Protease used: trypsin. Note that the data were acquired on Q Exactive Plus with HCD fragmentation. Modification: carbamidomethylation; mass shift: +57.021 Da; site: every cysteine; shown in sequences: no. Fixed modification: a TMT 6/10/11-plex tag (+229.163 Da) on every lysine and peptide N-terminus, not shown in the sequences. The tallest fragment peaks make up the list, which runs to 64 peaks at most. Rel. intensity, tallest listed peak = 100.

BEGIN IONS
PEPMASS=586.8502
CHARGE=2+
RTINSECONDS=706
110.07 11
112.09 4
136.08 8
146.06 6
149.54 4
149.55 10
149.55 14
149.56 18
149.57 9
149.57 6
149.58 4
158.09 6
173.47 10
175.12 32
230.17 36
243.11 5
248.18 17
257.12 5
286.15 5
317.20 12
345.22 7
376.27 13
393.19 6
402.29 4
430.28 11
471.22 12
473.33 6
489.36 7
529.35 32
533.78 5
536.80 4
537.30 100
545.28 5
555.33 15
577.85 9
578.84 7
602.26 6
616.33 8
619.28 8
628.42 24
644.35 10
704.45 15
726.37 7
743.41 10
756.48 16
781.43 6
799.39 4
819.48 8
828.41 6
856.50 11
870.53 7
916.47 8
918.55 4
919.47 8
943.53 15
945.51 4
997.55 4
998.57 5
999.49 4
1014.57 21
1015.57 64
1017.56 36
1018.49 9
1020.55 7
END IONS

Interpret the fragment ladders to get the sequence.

Precursor: m/z 586.8502; charge: 2+; neutral mass: 1171.686 Da.

y ions, from the C-terminus, starting at water plus a proton (19.018):
y1 175.12: +156.10 = R
y(n) 545.28: +370.16 = an unassigned stretch
y(n) 644.35: +99.07 = V
y(n) 743.41: +99.06 = V
y(n) 856.50: +113.09 = L/I
Difference between MH+ and the last y ion: 316.19 = S with the terminal +229.16

b ladder as read from the N-terminus, with a proton (1.007) as the base:
b1 317.20: +316.19 = S with the terminal +229.16
b2 430.28: +113.08 = L/I
b3 529.35: +99.07 = V
b4 628.42: +99.07 = V
b5 756.48: +128.06 = Q
b6 870.53: +114.05 = N
Last b ion to MH+ minus water: 284.15 = perhaps Q + R (order unknown)

The complement of y 175.12 lies 128.05 from b 870.53: Q

It matches SLVVQNQR, which is 1171.688 Da by calculation. Telling L from I takes more than these masses.

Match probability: 0.99
Assignments: 112.09 (immonium R-NH3), 158.09 (y1-NH3), 175.12 (y1), 230.17 (intact tag), 286.15 (y2-NH3), 317.20 (b1), 402.29 (a2), 430.28 (b2), 529.35 (b3), 545.28 (y4), 577.85 (precursor-H2O++), 628.42 (b4), 644.35 (y5), 743.41 (y6), 756.48 (b5), 856.50 (y7), 870.53 (b6)